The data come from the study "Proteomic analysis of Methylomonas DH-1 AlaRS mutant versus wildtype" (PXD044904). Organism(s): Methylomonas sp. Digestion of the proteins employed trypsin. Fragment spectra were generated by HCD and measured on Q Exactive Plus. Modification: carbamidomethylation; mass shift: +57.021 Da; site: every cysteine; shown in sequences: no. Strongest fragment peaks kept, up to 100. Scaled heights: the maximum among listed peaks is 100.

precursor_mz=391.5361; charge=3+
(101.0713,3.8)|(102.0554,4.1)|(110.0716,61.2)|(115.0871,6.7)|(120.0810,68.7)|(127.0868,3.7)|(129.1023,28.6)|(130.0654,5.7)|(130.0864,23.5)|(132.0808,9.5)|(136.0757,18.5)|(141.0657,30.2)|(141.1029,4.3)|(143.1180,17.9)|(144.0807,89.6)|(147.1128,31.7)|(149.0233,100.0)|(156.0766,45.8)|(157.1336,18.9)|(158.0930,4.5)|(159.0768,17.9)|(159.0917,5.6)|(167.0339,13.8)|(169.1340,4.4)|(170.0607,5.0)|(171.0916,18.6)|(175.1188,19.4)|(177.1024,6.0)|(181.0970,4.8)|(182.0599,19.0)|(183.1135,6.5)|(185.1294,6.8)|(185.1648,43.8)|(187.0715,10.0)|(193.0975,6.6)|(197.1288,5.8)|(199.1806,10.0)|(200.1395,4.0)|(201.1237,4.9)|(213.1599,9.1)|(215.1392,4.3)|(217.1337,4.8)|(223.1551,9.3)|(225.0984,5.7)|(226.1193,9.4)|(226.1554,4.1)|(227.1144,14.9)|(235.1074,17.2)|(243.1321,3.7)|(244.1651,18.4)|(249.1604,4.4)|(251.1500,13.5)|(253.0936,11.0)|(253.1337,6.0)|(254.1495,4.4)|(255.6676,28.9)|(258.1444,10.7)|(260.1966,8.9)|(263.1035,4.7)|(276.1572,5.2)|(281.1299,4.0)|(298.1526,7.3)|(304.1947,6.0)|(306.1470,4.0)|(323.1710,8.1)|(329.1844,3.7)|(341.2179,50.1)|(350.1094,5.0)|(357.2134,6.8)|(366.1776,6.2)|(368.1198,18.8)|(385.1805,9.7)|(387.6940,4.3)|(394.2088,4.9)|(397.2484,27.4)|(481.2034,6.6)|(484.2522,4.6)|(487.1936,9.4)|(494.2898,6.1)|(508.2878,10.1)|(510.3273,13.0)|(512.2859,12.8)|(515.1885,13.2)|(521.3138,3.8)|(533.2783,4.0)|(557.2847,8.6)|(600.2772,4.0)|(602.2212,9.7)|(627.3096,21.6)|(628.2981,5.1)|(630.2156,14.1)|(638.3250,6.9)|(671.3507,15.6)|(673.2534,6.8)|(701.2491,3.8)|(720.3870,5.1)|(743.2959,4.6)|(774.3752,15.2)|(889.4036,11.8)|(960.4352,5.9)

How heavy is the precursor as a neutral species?
With 1.00728 as the proton mass, (m/z − 1.00728) × 3 = 1171.586 Da.

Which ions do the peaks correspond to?
imm(H) 110.0716
imm(F) 120.0810
y(1)-H2O 129.1023
y(1)-NH3 130.0864
y(1) 147.1128
a(2) 185.1648
b(2) 213.1599
y(2) 260.1966
internal DHI 366.1776
internal DDH 368.1198
y(6)++ 387.6940
internal DDHI 481.2034
y(4) 512.2859
internal FDDH 515.1885
y(5) 627.3096
y(6) 774.3752
y(7) 889.4036
y(8) 960.4352

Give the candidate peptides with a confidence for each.
VLADFDDHIK - 99%

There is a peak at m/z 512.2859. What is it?
m/z: 512.2859 | Ion: y(4) | Description: the last 4 residues (DHIK), charge 1+

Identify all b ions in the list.
b2.

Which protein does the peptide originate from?
endopeptidase La (A1353_22450, A0A177LWG0, Methylomonas methanica), residues 438 to 447; the same sequence is also encoded elsewhere (other genes: 5).